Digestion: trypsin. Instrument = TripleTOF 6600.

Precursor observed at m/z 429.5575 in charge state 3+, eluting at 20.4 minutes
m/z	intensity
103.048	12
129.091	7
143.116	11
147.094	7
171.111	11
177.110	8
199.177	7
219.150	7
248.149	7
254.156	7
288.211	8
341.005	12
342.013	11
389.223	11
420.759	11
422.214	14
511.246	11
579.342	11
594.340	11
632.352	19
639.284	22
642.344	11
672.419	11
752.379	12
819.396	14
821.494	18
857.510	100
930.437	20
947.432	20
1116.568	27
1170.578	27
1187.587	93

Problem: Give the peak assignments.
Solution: a2 (143.116); b2 (171.111); b4 (422.214); y4 (511.246); y5 (639.284); y6 (752.379); y9 (1116.568); y10-NH3 (1170.578); y10 (1187.587)

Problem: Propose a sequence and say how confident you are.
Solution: VANHLLQC(+57.02)GFK, 99%

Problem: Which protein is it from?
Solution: Very long-chain fatty acid transport protein (T265_10158, A0A074Z3E0), residues 119 to 129; number of other genes with the same peptide: 1.

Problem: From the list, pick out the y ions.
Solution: y4, y5, y6, y9 and y10.